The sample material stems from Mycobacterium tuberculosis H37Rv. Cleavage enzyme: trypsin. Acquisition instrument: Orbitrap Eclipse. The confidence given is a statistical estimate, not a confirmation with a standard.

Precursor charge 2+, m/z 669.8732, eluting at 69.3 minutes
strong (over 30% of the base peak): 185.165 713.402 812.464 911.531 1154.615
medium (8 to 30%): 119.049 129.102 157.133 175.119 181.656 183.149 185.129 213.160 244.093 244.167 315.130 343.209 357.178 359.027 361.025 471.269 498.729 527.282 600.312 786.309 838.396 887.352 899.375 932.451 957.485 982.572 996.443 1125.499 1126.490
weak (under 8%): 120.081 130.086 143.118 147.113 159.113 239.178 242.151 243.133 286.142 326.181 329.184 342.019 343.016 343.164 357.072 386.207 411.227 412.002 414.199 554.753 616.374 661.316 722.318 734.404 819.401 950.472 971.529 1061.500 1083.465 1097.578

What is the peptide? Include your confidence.
ALGDAVVLEQPAR
ID confidence: very strong
Alternative assignments: none in contention

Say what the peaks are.
- 157.13: a2
- 175.12: y1
- 185.13: b2
- 185.17: int VL-CO
- 213.16: int VL
- 242.15: b3
- 243.13: int LE
- 244.09: int GDA
- 286.14: int LGD
- 326.18: y3-NH3
- 329.18: a4
- 343.16: int GDAV
- 343.21: y3
- 357.18: b4
- 471.27: y4
- 527.28: b6
- 600.31: y5
- 713.40: y6
- 812.46: y7
- 911.53: y8
- 982.57: y9
- 1154.62: y11

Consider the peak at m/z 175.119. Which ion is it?
Peak at m/z 175.119, assigned y1: the last residue (R), charge 1+.

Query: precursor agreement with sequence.
Calc. m/z 669.8724, error +1.1 ppm.

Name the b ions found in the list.
b2, b3, b4 and b6.